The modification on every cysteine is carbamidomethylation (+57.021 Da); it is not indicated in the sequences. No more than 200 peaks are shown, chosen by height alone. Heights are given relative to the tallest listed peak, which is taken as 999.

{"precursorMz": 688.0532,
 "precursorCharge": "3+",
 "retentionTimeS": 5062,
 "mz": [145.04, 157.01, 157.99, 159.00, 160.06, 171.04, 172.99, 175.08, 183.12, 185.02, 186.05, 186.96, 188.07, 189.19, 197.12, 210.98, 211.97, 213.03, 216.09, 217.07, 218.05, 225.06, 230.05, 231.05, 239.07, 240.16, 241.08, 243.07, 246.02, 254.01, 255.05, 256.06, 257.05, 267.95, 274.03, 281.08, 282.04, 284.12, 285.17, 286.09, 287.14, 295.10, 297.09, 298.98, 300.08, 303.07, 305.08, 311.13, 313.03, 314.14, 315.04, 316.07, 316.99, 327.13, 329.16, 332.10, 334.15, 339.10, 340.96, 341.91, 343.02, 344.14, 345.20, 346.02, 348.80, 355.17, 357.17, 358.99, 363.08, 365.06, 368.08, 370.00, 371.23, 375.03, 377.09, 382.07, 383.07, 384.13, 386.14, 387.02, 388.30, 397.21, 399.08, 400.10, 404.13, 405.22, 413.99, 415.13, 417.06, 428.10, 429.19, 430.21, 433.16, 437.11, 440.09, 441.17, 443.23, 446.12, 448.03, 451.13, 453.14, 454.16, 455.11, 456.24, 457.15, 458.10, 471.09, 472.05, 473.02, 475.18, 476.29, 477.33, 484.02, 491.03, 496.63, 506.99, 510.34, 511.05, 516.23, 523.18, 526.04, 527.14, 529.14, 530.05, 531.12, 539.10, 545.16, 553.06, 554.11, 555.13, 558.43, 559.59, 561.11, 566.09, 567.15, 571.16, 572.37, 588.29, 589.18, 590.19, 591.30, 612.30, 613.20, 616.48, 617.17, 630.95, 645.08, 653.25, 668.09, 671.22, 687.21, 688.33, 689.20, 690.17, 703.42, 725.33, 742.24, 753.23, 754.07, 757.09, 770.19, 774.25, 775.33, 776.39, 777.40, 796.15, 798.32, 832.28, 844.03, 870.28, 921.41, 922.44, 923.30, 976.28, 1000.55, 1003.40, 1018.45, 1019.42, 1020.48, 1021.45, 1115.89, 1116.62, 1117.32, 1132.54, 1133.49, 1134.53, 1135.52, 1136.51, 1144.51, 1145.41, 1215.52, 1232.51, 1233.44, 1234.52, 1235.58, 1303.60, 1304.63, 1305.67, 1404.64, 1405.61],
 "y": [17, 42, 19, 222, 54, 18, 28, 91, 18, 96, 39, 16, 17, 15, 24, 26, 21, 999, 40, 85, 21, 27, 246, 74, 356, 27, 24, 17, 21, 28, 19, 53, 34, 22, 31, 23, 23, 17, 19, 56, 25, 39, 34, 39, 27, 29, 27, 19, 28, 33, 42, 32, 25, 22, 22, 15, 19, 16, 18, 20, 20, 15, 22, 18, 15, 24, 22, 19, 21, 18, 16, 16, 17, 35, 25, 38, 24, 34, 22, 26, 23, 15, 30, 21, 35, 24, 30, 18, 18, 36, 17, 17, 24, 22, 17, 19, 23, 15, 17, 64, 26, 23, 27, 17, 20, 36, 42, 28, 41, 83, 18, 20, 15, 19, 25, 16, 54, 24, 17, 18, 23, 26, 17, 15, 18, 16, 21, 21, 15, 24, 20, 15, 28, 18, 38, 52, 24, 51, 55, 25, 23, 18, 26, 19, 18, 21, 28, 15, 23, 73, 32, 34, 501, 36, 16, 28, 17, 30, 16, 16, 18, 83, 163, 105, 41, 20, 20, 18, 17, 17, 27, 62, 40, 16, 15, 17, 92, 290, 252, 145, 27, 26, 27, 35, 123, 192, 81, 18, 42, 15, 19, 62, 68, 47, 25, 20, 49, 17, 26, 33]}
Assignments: 175.08 y1, 303.07 y2, 404.13 y3, 475.18 y4, 588.29 y5, 774.25 y7, 921.41 y8, 1018.45 y9, 1132.54 y10, 159.00 b2, 230.05 b3, 386.14 y3-H2O, 213.03 b3-NH3, 476.29 y4 iso1
Assignment: TGAINTTTAVNPFSVLATKR (0.90)
Molecular formula: C90H152N26O29 | Monoisotopic mass: 2061.1219 Da | Precursor mass error: +7.7 ppm | Explained intensity: 23% | Order not fixed by the main ion series: T1-G2, I4-V10, S14-V15

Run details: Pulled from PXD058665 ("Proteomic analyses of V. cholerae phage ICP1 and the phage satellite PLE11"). Species in the dataset: Vibrio cholerae O1 biovar El Tor str. N16961 and Vibrio phage ICP1_2006_E. Recorded for this sample: strain: ICP1_2006_Dha_E deltaCRISPR deltacas2-3; material: purified ICP1 virions; genotype: PLE-negative host; treatment: infection with ICP1_2006_Dha_E deltaCRISPR deltacas2-3 at MOI 2.5. The proteins were cleaved with trypsin. Acquisition: HCD on Orbitrap Fusion Lumos. Fragment m/z values are accurate only to about 0.5.